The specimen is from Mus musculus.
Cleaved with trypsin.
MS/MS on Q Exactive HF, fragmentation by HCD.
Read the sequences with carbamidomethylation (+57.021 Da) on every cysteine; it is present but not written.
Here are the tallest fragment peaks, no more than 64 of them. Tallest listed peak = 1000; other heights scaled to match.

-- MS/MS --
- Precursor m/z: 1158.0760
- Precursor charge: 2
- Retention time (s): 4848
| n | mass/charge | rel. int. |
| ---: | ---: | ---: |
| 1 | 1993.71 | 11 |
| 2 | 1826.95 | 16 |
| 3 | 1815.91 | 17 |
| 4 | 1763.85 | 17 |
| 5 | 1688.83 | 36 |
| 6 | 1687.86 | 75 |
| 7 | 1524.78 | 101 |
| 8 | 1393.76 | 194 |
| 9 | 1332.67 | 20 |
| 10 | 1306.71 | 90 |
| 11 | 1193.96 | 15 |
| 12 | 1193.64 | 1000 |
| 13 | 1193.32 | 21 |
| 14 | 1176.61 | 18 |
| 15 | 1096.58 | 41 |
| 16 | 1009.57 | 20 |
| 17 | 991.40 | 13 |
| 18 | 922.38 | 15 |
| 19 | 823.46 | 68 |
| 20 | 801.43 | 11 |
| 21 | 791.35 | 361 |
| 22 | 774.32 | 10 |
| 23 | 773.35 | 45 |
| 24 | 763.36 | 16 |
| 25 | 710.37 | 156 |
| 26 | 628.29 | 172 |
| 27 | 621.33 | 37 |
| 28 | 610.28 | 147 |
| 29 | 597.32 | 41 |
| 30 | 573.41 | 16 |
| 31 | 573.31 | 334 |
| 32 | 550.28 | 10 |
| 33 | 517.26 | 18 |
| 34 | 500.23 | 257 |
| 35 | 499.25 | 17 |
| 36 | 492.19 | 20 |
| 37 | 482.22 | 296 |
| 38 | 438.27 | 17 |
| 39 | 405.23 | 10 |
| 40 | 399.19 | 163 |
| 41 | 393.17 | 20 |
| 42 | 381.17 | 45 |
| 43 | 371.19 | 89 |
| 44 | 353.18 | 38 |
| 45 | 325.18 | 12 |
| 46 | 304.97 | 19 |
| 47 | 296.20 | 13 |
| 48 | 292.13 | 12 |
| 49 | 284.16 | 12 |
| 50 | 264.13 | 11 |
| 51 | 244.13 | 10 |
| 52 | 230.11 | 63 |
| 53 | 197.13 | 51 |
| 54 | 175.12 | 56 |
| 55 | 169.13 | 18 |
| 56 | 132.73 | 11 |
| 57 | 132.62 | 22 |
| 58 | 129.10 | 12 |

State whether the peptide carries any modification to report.
Yes. The peptide carries the following: cyclisation to pyroglutamate on the N-terminus.

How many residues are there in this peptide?
Residues: 21.

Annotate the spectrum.
175.12: y1 +R
405.23: y3 +MV
573.31: y5 +PA
710.37: y6 +H
823.46: y7 +I
1096.58: y10 +SSV
1193.64: y11 +P
597.32: y11++
1306.71: y12 +I
1393.76: y13 +S
1524.78: y14 +M
1687.86: y15 +Y
1815.91: y16 +Q
399.19: b4
500.23: b5 +T
628.29: b6 +Q
791.35: b7 +Y
1176.61: y11-NH3
381.17: b4-H2O
482.22: b5-H2O
610.28: b6-H2O
773.35: b7-H2O
774.32: b7-NH3
371.19: a4
230.11: internal-TQ
264.13: internal-QY-CO
292.13: internal-QY
393.17: internal-TQY
621.33: internal-PSSVIH

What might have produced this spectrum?
[-17.0265]-QSSLTQYMSIPSSVIHPAMVR
Assignment confidence: 0.99